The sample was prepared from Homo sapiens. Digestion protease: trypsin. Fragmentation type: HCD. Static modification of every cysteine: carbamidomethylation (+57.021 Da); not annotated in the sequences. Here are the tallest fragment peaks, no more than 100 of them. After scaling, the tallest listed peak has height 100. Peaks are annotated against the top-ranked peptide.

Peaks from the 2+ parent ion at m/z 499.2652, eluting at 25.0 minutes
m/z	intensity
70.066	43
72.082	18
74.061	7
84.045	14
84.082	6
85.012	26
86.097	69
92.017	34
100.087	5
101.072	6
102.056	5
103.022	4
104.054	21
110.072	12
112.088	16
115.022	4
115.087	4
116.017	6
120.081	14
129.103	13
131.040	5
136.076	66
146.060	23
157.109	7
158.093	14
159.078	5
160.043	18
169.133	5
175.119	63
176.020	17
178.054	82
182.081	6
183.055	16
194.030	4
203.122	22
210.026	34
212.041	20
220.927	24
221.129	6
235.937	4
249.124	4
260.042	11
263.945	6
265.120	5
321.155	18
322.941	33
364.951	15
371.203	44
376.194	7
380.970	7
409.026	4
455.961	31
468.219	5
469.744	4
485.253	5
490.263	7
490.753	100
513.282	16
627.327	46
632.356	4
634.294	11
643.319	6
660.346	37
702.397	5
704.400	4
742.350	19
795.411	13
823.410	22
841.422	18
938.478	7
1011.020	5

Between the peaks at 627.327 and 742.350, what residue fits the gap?
The interval measures 115.023 and matches asparagine (N) with deamidation, residue mass 115.027.

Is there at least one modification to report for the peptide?
Yes, record deamidation on N3.

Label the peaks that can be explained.
| m/z | ion |
|---|---|
| 175.119 | y1+ +R |
| 485.253 | y3+ +FY |
| 627.327 | y5+ +AA |
| 742.350 | y6+ +N(deam) |
| 841.422 | y7+ +V |
| 371.203 | b3+ +RVN(deam) |
| 513.282 | b5+ +AA |
| 660.346 | b6+ +F |
| 823.410 | b7+ +Y |
| 157.109 | y1-H2O+ |
| 158.093 | y1-NH3+ |
| 321.155 | y2-NH3+ |
| 468.219 | y3-NH3+ |
| 643.319 | b6-NH3+ |
| 632.356 | a6+ |
| 795.411 | a7+ |
| 490.263 | precursor-H2O++ |
| 490.753 | precursor-NH3++ |
| 72.082 | immonium V |
| 112.088 | immonium R-NH3 |
| 120.081 | immonium F |
| 136.076 | immonium Y |

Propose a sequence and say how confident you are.
RVN(deam)AAFYR (99%)

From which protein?
Lysyl oxidase homolog 3 (LOXL3, P58215), residues 224 to 231.